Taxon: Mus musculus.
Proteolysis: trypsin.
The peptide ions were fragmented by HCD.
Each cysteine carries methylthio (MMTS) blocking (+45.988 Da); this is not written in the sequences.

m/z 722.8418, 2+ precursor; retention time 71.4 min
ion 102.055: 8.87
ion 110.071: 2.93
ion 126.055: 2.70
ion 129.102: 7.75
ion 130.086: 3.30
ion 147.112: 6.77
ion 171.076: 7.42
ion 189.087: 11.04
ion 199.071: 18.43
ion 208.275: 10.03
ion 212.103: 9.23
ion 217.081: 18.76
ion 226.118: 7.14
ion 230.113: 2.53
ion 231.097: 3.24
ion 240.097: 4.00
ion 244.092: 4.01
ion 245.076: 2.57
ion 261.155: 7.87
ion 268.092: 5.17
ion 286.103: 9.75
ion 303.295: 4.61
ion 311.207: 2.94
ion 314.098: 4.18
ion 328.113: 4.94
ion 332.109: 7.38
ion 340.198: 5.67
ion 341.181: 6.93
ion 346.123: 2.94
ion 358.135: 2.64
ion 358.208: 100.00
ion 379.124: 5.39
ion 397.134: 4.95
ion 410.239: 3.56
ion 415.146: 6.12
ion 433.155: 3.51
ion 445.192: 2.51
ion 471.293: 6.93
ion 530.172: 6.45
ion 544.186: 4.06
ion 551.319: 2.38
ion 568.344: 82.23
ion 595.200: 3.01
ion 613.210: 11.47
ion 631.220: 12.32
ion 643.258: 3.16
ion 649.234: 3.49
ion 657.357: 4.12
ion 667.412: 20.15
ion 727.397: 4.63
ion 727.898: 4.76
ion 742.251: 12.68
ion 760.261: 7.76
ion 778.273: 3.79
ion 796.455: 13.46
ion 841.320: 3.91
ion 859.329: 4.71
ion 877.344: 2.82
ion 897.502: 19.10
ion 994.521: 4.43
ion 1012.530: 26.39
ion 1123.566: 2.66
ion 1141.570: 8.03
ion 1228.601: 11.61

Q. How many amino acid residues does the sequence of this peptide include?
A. The peptide is 13 residues long.

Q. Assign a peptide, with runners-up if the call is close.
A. ESSEDTEVPLPNK (prob. 0.99)

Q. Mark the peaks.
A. a1+ (102.055), y1-H2O+ (129.102), y1-NH3+ (130.086), y1+ (147.112), a2+ (189.087), b2-H2O+ (199.071), internal-PN (212.103), b2+ (217.081), internal-TE (231.097), internal-ED (245.076), y2+ (261.155), b3-H2O+ (286.103), internal-SED-H2O (314.098), internal-EDT-H2O (328.113), internal-SED (332.109), y3-H2O+ (340.198), y3-NH3+ (341.181), internal-EDT (346.123), y3+ (358.208), b4-H2O+ (415.146), b4+ (433.155), internal-DTEV (445.192), y4+ (471.293), b5-H2O+ (530.172), y5-NH3+ (551.319), y5+ (568.344), b6-H2O+ (631.220), b6+ (649.234), y6+ (667.412), b7-H2O+ (760.261), b7+ (778.273), y7+ (796.455), b8-H2O+ (859.329), b8+ (877.344), y8+ (897.502), y9-H2O+ (994.521), y9+ (1012.530), y10-H2O+ (1123.566), y10+ (1141.570), y11+ (1228.601)